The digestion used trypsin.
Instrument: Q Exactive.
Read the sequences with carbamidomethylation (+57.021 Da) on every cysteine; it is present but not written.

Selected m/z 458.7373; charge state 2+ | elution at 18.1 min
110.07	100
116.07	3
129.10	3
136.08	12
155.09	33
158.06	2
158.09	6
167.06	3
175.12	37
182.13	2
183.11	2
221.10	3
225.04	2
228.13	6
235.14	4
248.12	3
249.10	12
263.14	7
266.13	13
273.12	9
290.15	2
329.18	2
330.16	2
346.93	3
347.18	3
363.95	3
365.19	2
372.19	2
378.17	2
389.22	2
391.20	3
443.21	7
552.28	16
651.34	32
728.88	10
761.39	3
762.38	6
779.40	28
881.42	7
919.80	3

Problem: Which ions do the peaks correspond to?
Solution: 136.08 [imm(Y)] | 158.09 [y1-NH3] | 175.12 [y1] | 228.13 [internal QV] | 235.14 [internal VY-CO] | 248.12 [b2-H2O] | 249.10 [b2-NH3] | 263.14 [internal VY] | 266.13 [b2] | 273.12 [y2-NH3] | 290.15 [y2] | 347.18 [b3-H2O] | 365.19 [b3] | 372.19 [y3-NH3] | 378.17 [internal YVD] | 389.22 [y3] | 391.20 [internal QVY] | 552.28 [y4] | 651.34 [y5] | 761.39 [y6-H2O] | 762.38 [y6-NH3] | 779.40 [y6]

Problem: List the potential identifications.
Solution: HQVYVDR (0.99)

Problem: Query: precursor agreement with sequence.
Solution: Calculated m/z 458.7354 implies an error of +4.1 ppm.